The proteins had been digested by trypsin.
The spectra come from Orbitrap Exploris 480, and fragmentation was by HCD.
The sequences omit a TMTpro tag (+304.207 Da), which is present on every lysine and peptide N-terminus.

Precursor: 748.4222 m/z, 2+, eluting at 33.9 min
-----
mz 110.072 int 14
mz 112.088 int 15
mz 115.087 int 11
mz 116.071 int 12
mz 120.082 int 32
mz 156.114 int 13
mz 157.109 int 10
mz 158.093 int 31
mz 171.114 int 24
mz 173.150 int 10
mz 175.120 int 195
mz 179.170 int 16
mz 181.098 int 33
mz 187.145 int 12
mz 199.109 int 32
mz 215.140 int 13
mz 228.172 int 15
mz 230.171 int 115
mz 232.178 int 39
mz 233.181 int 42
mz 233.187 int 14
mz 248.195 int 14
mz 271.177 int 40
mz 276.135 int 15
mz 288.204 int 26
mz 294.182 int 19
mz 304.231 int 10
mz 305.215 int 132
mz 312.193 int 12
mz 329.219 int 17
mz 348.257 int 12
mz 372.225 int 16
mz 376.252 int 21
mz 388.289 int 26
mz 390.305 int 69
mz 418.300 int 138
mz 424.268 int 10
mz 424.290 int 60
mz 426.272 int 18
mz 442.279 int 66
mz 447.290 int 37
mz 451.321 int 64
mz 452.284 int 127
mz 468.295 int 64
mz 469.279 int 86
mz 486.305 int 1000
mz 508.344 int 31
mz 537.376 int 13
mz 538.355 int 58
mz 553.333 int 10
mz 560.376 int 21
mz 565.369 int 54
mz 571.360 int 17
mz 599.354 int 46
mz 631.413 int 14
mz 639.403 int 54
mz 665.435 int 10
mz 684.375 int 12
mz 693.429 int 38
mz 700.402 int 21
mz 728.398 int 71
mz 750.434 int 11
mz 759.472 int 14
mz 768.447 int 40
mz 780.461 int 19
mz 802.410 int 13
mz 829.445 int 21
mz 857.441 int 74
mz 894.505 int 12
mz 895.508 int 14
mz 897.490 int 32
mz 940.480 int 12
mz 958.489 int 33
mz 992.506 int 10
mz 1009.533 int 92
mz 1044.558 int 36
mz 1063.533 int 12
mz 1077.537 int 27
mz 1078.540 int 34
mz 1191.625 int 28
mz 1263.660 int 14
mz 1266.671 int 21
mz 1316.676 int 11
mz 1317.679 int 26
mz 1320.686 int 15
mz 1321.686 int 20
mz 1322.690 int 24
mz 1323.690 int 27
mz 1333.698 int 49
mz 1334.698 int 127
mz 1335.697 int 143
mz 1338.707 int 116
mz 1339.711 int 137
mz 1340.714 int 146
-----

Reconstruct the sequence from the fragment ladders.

Precursor neutral mass is 1494.830 Da (m/z 748.4222, charge state 2+).

y series | from C-terminus | start H2O + H+ (19.018):
y1 451.321: +432.303 = K(+304.21)
y2 538.355: +87.034 = S
y3 639.403: +101.048 = T
y4 768.447: +129.044 = E
y5 897.490: +129.043 = E
y6 1044.558: +147.068 = F
Final y -> MH+: 451.28 = F with the terminal +304.21

b series, reading in from the N-terminus, initial value a proton (1.007):
b1 452.284: +451.277 = F with the terminal +304.21
b2 599.354: +147.070 = F
b3 728.398: +129.044 = E
b4 857.441: +129.043 = E
b5 958.489: +101.048 = T
Whole peptide (MH+, less water) minus the last b ion: 519.34 = perhaps K(+304.21) + S (order unknown)

It matches FFEETSK, which is 1494.822 Da by calculation.

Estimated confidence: 95%
Assignments:
120.08 immonium F
305.22 whole tag
424.29 a1
451.32 y1
452.28 b1
538.36 y2
571.36 a2
599.35 b2
639.40 y3
700.40 a3
728.40 b3
750.43 y4-H2O
768.45 y4
829.45 a4
857.44 b4
897.49 y5
940.48 b5-H2O
958.49 b5
1044.56 y6
Further peaks fit a co-eluting peptide: LFQSNDPTLR (2+, m/z 747.92): y1 175.12, y2 288.20, y4 486.31, b2 565.37, b3 693.43, b4 780.46, y7 802.41, b5 894.51, b6 1009.53, y9 1077.54